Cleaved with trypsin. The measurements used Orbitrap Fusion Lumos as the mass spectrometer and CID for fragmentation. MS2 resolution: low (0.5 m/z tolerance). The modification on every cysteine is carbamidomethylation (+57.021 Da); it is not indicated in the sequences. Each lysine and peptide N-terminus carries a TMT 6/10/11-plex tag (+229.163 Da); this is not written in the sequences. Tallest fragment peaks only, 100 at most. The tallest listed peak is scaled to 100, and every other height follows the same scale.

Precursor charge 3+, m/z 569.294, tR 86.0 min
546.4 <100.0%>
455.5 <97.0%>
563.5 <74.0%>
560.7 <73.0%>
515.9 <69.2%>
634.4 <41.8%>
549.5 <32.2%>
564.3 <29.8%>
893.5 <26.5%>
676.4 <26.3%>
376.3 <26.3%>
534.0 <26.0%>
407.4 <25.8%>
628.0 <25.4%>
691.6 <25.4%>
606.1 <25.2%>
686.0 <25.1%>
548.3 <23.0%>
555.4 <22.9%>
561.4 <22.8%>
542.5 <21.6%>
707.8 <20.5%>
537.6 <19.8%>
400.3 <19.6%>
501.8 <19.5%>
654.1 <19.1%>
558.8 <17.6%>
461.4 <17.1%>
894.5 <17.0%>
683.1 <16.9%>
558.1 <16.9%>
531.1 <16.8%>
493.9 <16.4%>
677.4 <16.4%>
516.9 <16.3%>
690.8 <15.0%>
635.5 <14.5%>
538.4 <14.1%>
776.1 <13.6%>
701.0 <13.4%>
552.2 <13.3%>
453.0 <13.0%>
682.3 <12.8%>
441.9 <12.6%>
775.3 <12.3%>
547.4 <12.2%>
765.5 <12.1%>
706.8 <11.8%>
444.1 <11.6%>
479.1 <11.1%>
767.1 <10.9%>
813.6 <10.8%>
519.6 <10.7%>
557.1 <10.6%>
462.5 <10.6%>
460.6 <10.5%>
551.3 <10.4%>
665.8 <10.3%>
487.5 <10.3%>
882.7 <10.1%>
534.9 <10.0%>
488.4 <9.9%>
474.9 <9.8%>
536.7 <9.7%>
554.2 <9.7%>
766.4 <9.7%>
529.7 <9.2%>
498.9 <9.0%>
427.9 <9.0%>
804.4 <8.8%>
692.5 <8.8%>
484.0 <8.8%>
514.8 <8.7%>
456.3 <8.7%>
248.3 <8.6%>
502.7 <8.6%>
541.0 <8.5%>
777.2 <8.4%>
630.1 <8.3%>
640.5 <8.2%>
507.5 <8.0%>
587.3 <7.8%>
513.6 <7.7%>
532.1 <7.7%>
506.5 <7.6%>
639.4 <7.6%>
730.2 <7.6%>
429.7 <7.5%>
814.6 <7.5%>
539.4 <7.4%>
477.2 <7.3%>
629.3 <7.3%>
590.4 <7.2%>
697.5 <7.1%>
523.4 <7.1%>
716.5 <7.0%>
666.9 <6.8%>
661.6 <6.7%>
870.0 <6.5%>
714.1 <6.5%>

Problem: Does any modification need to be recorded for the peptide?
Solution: No modification to report.

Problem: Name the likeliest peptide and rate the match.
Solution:
* EQFMQHLYPQR: 0.98

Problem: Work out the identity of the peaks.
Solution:
m/z 400.3: y(3)
m/z 676.4: y(5)
m/z 634.4: b(3)
m/z 765.5: b(4)
m/z 893.5: b(5)
m/z 515.9: b(6) 2+
m/z 654.1: b(8) 2+
m/z 407.4: y(6) 2+ or y(9) 3+
m/z 635.5: b(3) M+1
m/z 894.5: b(5) M+1

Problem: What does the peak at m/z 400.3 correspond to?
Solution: The peak at m/z 400.3 is assigned to y(3), which represents the last 3 residues (PQR), charge 1+.

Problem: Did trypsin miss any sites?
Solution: No missed sites.

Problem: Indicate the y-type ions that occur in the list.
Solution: y3 and y5.

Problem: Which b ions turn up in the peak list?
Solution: b3, b4, b5, b6 and b8.